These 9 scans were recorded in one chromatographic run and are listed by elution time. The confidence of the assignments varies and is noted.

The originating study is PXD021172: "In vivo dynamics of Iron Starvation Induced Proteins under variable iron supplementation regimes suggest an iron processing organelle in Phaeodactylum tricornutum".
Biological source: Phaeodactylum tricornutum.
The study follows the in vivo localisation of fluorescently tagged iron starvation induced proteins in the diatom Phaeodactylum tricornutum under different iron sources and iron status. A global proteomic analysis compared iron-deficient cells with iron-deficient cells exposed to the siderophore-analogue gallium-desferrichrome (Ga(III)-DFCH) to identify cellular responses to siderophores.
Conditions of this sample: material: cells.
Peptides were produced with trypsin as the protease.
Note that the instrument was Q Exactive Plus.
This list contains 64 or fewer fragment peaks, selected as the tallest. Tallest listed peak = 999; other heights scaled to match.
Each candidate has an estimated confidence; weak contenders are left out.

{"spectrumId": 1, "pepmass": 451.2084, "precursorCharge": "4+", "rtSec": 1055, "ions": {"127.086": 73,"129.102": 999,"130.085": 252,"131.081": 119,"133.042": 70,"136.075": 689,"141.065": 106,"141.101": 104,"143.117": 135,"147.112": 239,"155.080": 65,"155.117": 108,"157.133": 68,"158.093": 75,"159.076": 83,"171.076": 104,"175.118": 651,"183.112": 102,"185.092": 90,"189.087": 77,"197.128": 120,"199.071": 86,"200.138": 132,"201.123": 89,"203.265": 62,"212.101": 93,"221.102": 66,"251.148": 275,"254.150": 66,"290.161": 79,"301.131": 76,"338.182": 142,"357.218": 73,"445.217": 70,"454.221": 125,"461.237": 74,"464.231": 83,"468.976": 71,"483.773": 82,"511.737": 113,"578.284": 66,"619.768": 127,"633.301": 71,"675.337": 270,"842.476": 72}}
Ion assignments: 175.118 = y1 | 454.221 = y6++ | 511.737 = y7++ | 619.768 = y9++ | 251.148 = b2 | 338.182 = b3 | 158.093 = y1-NH3 | 445.217 = y6-H2O++ | 633.301 = b6-H2O
Proposed sequence: HLSPESEDE[+57.0215]QDFRR (0.20); alternatively HLSPESEDEQD[+57.0215]FRR (0.20); alternatively none of these (0.60)
Too few site-determining ions to place the modification firmly.

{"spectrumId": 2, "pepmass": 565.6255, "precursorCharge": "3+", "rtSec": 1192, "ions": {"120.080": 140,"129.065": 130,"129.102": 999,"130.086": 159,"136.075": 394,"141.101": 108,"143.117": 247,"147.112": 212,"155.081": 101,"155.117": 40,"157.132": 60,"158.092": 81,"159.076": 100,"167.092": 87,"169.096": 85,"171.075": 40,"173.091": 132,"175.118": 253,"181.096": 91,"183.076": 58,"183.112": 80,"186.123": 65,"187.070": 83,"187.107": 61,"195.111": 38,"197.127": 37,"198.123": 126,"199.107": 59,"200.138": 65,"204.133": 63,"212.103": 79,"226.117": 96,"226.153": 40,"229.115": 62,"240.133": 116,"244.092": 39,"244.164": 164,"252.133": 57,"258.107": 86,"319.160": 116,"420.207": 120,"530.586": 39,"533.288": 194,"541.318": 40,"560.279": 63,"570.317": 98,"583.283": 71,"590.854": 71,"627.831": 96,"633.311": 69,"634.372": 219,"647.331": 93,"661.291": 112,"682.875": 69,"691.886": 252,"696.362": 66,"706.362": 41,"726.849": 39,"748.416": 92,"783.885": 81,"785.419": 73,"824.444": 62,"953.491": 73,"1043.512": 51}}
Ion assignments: 147.112 = y1 | 319.160 = y2 | 420.207 = y3 | 533.288 = y4 | 824.444 = y6 | 953.491 = y7 | 783.885 = y13++ | 200.138 = b2 | 129.102 = y1-H2O | 130.086 = y1-NH3 | 183.112 = b2-NH3 | 240.133 = b3-NH3 | 120.080 = b3-H2O++ | 258.107 = AGE internal | 136.075 = imm. Y
Proposed sequence: KAGELNEEYKLTD[+57.0215]K (0.70); alternatively none of these (0.30)

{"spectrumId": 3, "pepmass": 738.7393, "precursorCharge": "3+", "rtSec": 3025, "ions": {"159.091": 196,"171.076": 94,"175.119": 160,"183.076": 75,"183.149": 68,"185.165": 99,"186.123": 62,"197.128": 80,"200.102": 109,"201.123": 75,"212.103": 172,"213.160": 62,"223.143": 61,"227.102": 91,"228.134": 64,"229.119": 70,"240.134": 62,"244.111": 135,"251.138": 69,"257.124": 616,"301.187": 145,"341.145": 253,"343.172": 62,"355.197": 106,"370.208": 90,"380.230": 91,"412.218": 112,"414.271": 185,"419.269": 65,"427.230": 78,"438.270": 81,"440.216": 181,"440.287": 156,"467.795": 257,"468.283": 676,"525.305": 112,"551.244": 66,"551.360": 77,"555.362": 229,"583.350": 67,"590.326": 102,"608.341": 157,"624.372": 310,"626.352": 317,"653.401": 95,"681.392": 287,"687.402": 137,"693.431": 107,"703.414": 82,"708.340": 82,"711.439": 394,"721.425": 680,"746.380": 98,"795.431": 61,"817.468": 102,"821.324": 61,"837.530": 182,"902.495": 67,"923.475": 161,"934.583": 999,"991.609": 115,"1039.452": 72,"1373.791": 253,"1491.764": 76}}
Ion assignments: 175.119 = y1 | 555.362 = y5 | 837.530 = y8 | 419.269 = y8++ | 934.583 = y9 | 467.795 = y9++ | 1373.791 = y13 | 687.402 = y13++ | 257.124 = b2 | 370.208 = b3 | 427.230 = b4 | 341.145 = PEN internal | 380.230 = PPGK internal | 440.216 = PENV internal | 159.091 = imm. W
Proposed sequence: [+57.0215]-AQIGWVEPENVPPGKPGLLR (0.35); alternatively none of these (0.65)

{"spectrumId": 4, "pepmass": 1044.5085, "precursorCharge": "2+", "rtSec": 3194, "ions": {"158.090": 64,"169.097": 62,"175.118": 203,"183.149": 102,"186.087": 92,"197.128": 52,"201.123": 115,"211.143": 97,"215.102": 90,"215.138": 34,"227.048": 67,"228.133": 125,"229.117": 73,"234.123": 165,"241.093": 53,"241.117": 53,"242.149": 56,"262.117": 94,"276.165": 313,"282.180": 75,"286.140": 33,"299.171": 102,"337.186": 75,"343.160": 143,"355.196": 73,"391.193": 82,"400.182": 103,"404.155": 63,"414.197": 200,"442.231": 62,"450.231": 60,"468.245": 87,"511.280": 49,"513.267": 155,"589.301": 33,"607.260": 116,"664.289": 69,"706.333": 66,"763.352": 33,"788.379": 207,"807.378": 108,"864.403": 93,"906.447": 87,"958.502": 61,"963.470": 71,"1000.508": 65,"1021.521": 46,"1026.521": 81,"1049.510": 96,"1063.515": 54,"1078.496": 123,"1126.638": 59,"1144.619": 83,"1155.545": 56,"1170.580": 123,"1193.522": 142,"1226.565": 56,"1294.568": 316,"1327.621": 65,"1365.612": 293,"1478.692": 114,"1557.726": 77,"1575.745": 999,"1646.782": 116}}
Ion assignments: 175.118 = y1 | 276.165 = y2 | 391.193 = y3 | 607.260 = y5 | 706.333 = y6 | 807.378 = y7 | 906.447 = y8 | 1078.496 = y9 | 1193.522 = y10 | 1294.568 = y11 | 1365.612 = y12 | 1478.692 = y13 | 1575.745 = y14 | 788.379 = y14++ | 1646.782 = y15 | 215.102 = b2 | 442.231 = b4 | 513.267 = b5 | 158.090 = y1-NH3 | 1557.726 = y14-H2O | 169.097 = AP internal | 183.149 = PL-CO internal | 186.087 = NA internal | 201.123 = VT internal | 211.143 = PL internal | 228.133 = LN internal | 229.117 = DL internal | 282.180 = APL internal | 299.171 = LNA internal | 343.160 = DLN internal | 414.197 = DLNA internal
Proposed sequence: VDLNAPLATDD[+57.0215]VTVTDDTR (0.50); alternatively VDLNAPLATDDVTVTD[+57.0215]DTR (0.20); alternatively none of these (0.30)
Too few site-determining ions to place the modification firmly.

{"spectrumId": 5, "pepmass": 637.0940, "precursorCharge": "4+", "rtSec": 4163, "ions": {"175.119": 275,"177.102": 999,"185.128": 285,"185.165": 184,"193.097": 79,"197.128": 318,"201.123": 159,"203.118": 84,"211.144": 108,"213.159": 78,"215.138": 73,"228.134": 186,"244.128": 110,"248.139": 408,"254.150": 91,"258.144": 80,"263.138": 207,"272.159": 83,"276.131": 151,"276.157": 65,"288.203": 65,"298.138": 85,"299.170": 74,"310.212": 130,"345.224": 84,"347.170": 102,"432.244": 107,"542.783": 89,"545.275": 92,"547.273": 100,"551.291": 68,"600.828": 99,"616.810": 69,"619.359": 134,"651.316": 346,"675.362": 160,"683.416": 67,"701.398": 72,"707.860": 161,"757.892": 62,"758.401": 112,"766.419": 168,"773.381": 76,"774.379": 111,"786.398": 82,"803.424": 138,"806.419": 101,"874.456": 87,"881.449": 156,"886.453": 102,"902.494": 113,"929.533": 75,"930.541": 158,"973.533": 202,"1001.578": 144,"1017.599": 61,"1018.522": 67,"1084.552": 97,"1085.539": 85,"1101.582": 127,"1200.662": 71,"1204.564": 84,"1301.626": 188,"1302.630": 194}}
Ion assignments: 276.157 = y2 | 432.244 = y4 | 547.273 = y5 | 675.362 = y6 | 803.424 = y7 | 902.494 = y8 | 973.533 = y9 | 1101.582 = y10 | 551.291 = y10++ | 1200.662 = y11 | 600.828 = y11++ | 758.401 = y14++ | 276.131 = b2 | 347.170 = b3 | 616.810 = b11++ | 258.144 = y2-H2O | 786.398 = y7-NH3 | 1084.552 = y10-NH3 | 542.783 = y10-NH3++ | 683.416 = b6-H2O | 177.102 = a1 | 248.139 = a2 | 299.170 = VQA internal
Proposed sequence: [+57.0215]-FAALKLDDVDSIVQAVQKDGVEK (0.70); alternatively none of these (0.30)

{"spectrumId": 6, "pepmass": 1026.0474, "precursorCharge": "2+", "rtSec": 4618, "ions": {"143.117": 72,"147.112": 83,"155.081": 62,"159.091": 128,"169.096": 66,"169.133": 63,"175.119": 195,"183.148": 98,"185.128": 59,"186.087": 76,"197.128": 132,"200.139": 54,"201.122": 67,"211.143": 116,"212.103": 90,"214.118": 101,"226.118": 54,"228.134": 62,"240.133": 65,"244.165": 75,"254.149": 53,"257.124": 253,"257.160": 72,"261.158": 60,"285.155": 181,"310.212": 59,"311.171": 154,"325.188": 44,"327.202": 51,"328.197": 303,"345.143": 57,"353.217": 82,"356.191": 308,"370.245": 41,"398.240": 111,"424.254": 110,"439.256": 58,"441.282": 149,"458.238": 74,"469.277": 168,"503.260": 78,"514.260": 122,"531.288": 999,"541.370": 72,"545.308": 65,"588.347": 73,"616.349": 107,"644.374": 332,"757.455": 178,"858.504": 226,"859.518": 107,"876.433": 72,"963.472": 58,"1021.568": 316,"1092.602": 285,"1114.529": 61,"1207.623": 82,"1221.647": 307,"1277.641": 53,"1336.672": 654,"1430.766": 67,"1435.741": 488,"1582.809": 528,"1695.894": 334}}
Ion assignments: 175.119 = y1 | 531.288 = y5 | 644.374 = y6 | 757.455 = y7 | 858.504 = y8 | 1021.568 = y9 | 1092.602 = y10 | 1221.647 = y11 | 1336.672 = y12 | 1435.741 = y13 | 1582.809 = y14 | 1695.894 = y15 | 257.124 = b4 | 356.191 = b5 | 469.277 = b6 | 616.349 = b7 | 514.260 = y5-NH3 | 328.197 = a5 | 441.282 = a6 | 588.347 = a7 | 183.148 = LP-CO internal | 186.087 = AGG internal | 211.143 = LP internal | 214.118 = GGV internal | 261.158 = LF internal | 285.155 = AGGV internal | 327.202 = GGVL internal
Proposed sequence: AAGGVLFVDEAYTLLPSTAR (0.99)
Elemental formula: C93H147N23O29

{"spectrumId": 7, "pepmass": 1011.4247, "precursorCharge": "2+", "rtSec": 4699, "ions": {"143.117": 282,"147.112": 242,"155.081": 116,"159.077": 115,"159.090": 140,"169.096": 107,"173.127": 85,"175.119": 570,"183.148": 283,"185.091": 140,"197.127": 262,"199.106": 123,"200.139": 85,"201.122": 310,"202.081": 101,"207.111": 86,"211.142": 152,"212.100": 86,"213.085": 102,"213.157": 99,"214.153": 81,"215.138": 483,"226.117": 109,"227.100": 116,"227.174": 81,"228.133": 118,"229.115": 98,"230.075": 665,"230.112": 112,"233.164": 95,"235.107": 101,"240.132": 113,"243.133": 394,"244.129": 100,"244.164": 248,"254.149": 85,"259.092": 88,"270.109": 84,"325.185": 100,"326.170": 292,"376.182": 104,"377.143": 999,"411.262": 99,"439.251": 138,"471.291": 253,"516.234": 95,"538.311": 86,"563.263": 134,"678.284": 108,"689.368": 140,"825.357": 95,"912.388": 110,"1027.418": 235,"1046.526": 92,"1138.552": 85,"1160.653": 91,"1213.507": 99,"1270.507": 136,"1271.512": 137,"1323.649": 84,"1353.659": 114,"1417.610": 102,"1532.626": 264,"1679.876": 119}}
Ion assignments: 147.112 = y1 | 563.263 = y4 | 678.284 = y5 | 825.357 = y6 | 912.388 = y7 | 1027.418 = y8 | 1213.507 = y9 | 1270.507 = y10 | 1532.626 = y12 | 230.075 = b2 | 377.143 = b3 | 202.081 = a2 | 376.182 = DFI internal | 159.090 = imm. W | 1271.512 = y10 isotope
Proposed sequence: NDFIDFGWDSFDE[+57.0215]ETK (0.35); alternatively NDFIDFGWDSFDEE[+57.0215]TK (0.35); alternatively none of these (0.30)
Too few site-determining ions to place the modification firmly.

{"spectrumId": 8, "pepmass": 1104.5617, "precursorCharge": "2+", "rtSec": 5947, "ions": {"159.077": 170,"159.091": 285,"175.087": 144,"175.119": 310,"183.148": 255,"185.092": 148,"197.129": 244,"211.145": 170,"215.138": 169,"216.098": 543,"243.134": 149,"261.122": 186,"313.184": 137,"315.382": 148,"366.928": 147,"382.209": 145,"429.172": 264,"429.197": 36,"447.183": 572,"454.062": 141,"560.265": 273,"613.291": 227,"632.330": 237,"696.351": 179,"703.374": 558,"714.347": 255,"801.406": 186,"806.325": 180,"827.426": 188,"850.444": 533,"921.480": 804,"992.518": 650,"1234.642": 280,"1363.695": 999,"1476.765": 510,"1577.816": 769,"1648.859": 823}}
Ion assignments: 175.119 = y1 | 632.330 = y5 | 703.374 = y6 | 850.444 = y7 | 921.480 = y8 | 992.518 = y9 | 1234.642 = y11 | 1363.695 = y12 | 1476.765 = y13 | 1577.816 = y14 | 1648.859 = y15 | 216.098 = b2 | 447.183 = b5 | 560.265 = b6 | 429.172 = b5-H2O | 613.291 = b7-H2O | 714.347 = b8-H2O | 827.426 = b9-H2O | 159.077 = AS internal | 197.129 = TL-H2O internal | 215.138 = TL internal | 243.134 = LE internal
Proposed sequence: [+57.0215]-SASSGLATLEEIAAFATNELR (0.30); alternatively none of these (0.70)

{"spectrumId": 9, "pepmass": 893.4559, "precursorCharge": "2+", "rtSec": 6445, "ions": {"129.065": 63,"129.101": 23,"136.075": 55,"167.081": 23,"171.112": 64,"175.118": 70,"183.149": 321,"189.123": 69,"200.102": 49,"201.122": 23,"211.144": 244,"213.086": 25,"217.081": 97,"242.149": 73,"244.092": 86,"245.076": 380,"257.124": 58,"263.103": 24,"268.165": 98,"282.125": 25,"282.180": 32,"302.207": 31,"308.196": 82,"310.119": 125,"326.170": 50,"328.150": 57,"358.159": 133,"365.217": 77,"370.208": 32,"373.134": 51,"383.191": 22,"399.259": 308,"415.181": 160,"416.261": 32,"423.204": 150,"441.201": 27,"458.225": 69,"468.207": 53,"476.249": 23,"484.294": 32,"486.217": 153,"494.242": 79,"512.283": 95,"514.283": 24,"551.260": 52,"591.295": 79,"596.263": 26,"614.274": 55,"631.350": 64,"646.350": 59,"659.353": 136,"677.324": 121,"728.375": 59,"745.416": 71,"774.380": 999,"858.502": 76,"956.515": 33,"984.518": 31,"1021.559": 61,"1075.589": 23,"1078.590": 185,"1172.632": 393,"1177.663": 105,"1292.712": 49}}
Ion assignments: 189.123 = y2 | 302.207 = y3 | 399.259 = y4 | 514.283 = y5 | 1172.632 = y11 | 245.076 = b2 | 358.159 = b3 | 415.181 = b4 | 486.217 = b5 | 614.274 = b6 | 171.112 = y2-H2O | 468.207 = b5-H2O | 596.263 = b6-H2O | 217.081 = a2 | 458.225 = a5 | 242.149 = LGA internal | 257.124 = GAQ internal | 268.165 = PLG internal | 308.196 = PPL internal | 326.170 = DPL internal | 365.217 = PPLG internal | 370.208 = LGAQ internal | 383.191 = DPLG internal | 512.283 = PPLGF internal | 659.353 = PPLGFF internal | 677.324 = PLGFFD internal
Proposed sequence: DELGAQPPLGFFDPLGL (0.99)
Elemental formula: C84H124N18O25 | Termini: one end was not made by the enzyme